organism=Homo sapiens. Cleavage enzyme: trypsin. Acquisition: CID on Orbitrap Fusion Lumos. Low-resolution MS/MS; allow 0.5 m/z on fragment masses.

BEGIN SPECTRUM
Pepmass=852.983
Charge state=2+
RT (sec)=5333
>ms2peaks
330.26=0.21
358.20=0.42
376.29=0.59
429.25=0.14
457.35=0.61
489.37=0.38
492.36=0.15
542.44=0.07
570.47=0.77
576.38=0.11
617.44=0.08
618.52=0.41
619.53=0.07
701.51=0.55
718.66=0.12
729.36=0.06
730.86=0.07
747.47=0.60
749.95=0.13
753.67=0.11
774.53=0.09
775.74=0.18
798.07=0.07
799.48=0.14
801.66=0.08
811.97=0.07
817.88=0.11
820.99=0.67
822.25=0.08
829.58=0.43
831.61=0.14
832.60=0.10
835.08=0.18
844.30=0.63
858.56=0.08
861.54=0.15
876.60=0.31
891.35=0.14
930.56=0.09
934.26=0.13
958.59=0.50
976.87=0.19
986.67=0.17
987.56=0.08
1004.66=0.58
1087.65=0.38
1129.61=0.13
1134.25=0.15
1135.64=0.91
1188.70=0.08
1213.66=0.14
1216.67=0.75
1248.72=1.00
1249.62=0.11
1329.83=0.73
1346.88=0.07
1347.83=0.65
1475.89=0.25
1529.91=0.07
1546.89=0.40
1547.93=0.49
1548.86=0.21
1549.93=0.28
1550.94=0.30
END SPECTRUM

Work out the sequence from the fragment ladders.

The 2+ precursor at m/z 852.983 corresponds to a neutral mass of 1703.951 Da.

Beginning at water plus a proton (19.018), read the y ions from the C-terminus:
y1 376.29: +357.27 = K(+229.16)
y2 489.37: +113.08 = L/I
y3 618.52: +129.15 = E
y4 747.47: +128.95 = E
y5 876.60: +129.13 = E
y6 1004.66: +128.06 = Q
y7 1135.64: +130.98 = M
y8 1248.72: +113.08 = L/I
y9 1347.83: +99.11 = V
Between the last y ion and the whole peptide (MH+): 357.13 = Q with the terminal +229.16

The b series goes from the N-terminus, and its starting value is a proton (1.007):
b1 358.20: +357.19 = Q with the terminal +229.16
b2 457.35: +99.15 = V
b3 570.47: +113.12 = L/I
b4 701.51: +131.04 = M
b5 829.58: +128.07 = Q
b6 958.59: +129.01 = E
b7 1087.65: +129.06 = E
b8 1216.67: +129.02 = E
b9 1329.83: +113.16 = L/I
Subtract the last b ion from the whole peptide (MH+, less water): 357.12 = K(+229.16)

This spectrum was matched to (tmt)-QVLMQEEEIK(tmt), which has a computed mass of 1703.953 Da. These steps cannot tell L from I.

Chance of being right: 99%
Fragment ions:
a(1)	330.26
b(1)	358.20
y(1)	376.29
a(2)	429.25
b(2)	457.35
y(2)	489.37
a(3)	542.44
b(3)	570.47
y(3)	618.52
y(3) M+1	619.53
b(4)	701.51
y(4)	747.47
a(5)	801.66
b(5)	829.58
precursor-H2O(2+)	844.30
y(5)-H2O	858.56
y(5)	876.60
a(6)	930.56
b(6)	958.59
y(6)-H2O	986.67
y(6)	1004.66
b(7)	1087.65
y(7)	1135.64
a(8)	1188.70
b(8)	1216.67
y(8)	1248.72
y(8) M+1	1249.62
b(9)	1329.83
y(9)	1347.83